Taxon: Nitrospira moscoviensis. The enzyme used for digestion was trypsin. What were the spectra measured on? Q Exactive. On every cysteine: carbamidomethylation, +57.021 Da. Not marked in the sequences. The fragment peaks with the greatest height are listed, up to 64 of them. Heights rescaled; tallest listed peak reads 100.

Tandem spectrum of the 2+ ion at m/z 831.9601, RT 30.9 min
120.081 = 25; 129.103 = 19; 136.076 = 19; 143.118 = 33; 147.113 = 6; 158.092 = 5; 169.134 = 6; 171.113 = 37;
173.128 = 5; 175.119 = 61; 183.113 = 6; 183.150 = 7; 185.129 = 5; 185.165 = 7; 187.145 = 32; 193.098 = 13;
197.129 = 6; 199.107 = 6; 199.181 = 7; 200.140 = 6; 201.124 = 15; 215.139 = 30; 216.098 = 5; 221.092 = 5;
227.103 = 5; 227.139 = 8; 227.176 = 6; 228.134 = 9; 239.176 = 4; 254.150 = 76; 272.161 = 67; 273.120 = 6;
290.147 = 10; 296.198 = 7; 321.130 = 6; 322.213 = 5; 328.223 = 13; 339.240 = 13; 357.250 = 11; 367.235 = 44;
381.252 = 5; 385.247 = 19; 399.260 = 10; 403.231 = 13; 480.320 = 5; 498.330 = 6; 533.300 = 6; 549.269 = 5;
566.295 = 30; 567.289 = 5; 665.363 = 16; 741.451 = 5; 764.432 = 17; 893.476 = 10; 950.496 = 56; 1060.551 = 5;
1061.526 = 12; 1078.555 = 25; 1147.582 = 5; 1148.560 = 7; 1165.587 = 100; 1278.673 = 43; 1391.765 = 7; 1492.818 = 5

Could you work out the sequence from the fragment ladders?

Precursor at m/z 831.9601 and 2+, hence neutral mass 1661.906 Da.

y ions in order from the C-terminus, measured from water plus a proton (19.018):
y1 175.119: +156.101 = R
y2 290.147: +115.028 = D
y3 403.231: +113.084 = L/I
y4 566.295: +163.064 = Y
y5 665.363: +99.068 = V
y6 764.432: +99.069 = V
y7 893.476: +129.044 = E
y8 950.496: +57.020 = G
y9 1078.555: +128.059 = Q
y10 1165.587: +87.032 = S
y11 1278.673: +113.086 = L/I
y12 1391.765: +113.092 = L/I
y13 1492.818: +101.053 = T
Between the last y ion and the whole peptide (MH+): 170.09 = a mass that would fit A + V, or G + L/I

b series from the N-terminal end, starting value H+ (1.007):
b2 171.113: +170.106 = a mass that would fit A + V, or G + L/I
b3 272.161: +101.048 = T
b4 385.247: +113.086 = L/I
b5 498.330: +113.083 = L/I

Putting the steps together: [170.106 Da]TLLSQGEVVYLDR. This is not a full sequence. L stands for leucine or isoleucine, which have the same mass.

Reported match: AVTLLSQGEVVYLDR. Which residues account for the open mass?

170.106: AV, 170.106 by calculation
The peptide's calculated mass is 1661.899 Da.

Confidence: 99%
Labelled peaks:
* 175.12 = y1+
* 290.15 = y2+
* 403.23 = y3+
* 566.30 = y4+
* 665.36 = y5+
* 764.43 = y6+
* 893.48 = y7+
* 950.50 = y8+
* 1078.56 = y9+
* 1165.59 = y10+
* 1278.67 = y11+
* 1391.77 = y12+
* 1492.82 = y13+
* 171.11 = b2+
* 272.16 = b3+
* 385.25 = b4+
* 498.33 = b5+
* 158.09 = y1-NH3+
* 273.12 = y2-NH3+
* 549.27 = y4-NH3+
* 1060.55 = y9-H2O+
* 1061.53 = y9-NH3+
* 1147.58 = y10-H2O+
* 1148.56 = y10-NH3+
* 254.15 = b3-H2O+
* 367.24 = b4-H2O+
* 480.32 = b5-H2O+
* 143.12 = a2+
* 357.25 = a4+
* 173.13 = internal VT-CO
* 183.11 = internal VT-H2O
* 187.15 = internal TL-CO
* 197.13 = internal TL-H2O
* 199.18 = internal LL-CO
* 201.12 = internal VT
* 215.14 = internal TL
* 216.10 = internal SQ
* 227.18 = internal LL
* 328.22 = internal TLL
* 136.08 = imm. Y